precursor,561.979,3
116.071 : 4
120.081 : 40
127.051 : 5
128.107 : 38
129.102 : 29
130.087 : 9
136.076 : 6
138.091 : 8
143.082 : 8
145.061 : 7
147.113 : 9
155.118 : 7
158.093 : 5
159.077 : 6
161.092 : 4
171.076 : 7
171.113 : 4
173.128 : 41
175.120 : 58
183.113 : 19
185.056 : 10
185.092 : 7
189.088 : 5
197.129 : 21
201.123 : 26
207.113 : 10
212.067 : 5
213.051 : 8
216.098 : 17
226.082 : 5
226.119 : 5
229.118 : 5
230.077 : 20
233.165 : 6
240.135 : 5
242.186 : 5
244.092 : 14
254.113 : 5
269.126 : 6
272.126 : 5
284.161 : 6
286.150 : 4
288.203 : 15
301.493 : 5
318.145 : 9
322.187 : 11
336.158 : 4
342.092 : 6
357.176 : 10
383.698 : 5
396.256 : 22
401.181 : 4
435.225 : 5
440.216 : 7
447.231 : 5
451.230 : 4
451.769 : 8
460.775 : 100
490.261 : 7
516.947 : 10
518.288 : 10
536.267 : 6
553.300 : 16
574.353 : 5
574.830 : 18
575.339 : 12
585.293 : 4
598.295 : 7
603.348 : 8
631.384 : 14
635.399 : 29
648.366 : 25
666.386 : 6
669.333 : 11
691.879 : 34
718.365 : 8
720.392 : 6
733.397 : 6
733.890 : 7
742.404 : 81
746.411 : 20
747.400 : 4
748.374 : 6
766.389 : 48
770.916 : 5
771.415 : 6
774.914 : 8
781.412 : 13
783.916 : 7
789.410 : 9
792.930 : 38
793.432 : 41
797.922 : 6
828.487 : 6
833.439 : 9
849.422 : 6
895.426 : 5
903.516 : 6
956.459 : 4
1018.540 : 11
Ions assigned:
175.120  y1 +R
288.203  y2 +L
635.399  y5 +PHL
396.256  y6 2+ +R
460.775  y7 2+ +E
518.288  y8 2+ +D
574.830  y9 2+ +I
648.366  y10 2+ +F
691.879  y11 2+ +S
742.404  y12 2+ +T
792.930  y13 2+ +T
201.123  b2 +VT
536.267  b5 +TSF
158.093  y1-NH3
903.516  y7-NH3
451.769  y7-H2O 2+
1018.540  y8-NH3
733.397  y12-H2O 2+
733.890  y12-NH3 2+
783.916  y13-H2O 2+
183.113  b2-H2O
284.161  b3-H2O
173.128  a2
161.092  internal TS-CO
171.076  internal TS-H2O
189.088  internal TS
229.118  internal ID
286.150  internal ER
318.145  internal TSF-H2O
336.158  internal TSF
401.181  internal DER
120.081  immonium F
793.432  y13 2+ isotope
Suggested sequence: VTTSFIDERPHLLR 99%
Modifications: none
Share of listed intensity explained: 53%
Bonds covered: 11 of 13
Protein: Pyruvate carboxylase (OGH68_01335, A0ABY6HZW2)
Location: 440-453
Protein's organism: Streptomyces peucetius
Order not fixed by the main ion series: P10-L12

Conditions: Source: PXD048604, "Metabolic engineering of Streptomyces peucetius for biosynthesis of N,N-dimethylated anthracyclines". Sample species: Streptomyces peucetius subsp. caesius. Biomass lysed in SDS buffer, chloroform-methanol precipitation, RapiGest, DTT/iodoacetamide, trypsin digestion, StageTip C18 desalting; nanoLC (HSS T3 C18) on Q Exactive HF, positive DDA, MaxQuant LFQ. Digestion of the proteins employed trypsin. Mass spectrometer: Q Exactive HF. Fragmentation method: HCD.